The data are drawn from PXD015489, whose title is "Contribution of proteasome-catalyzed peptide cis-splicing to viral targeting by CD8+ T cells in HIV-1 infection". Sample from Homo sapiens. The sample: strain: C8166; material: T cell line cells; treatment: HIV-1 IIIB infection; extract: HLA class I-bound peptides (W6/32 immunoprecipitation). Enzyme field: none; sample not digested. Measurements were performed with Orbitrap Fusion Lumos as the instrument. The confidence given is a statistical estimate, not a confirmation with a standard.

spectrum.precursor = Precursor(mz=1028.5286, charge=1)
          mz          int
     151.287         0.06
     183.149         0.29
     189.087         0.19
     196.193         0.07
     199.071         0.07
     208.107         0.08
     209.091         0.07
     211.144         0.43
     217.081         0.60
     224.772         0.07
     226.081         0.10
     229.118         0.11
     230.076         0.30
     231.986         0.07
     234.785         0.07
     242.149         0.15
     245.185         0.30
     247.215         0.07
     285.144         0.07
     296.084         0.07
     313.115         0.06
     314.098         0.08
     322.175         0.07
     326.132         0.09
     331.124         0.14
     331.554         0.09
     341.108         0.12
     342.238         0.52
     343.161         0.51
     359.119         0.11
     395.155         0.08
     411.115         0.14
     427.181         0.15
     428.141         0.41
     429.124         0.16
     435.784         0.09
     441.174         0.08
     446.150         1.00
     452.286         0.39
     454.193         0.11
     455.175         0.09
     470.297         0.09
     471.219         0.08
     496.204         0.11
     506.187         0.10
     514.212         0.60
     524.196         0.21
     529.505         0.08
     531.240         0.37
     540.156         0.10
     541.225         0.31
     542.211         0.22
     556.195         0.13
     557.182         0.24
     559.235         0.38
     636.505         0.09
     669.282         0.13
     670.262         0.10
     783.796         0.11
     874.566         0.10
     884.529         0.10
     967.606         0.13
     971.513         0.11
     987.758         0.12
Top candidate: SENDLQPLL 99%
Calculated mass: 1027.5186 Da | Mass error: +2.7 ppm | Intensity explained: 52% | Protein match: RRP12-like protein (RRP12, Q5JTH9) | Taxon: Homo sapiens | Order not fixed by the main ion series: S1-E2
Peak annotations: y_2 +LL at 245.185; y_3 +P at 342.238; y_4 +Q at 470.297; b_2 +SE at 217.081; b_3 +N at 331.124; b_4 +D at 446.150; b_5 +L at 559.235; y_4-H2O at 452.286; b_4-H2O at 428.141; b_4-NH3 at 429.124; b_5-H2O at 541.225; b_5-NH3 at 542.211; b_6-H2O at 669.282; b_6-NH3 at 670.262; a_2 at 189.087; a_5 at 531.240; int(END-H2O) at 341.108; int(NDL) at 343.161; int(END) at 359.119; int(NDLQ) at 471.219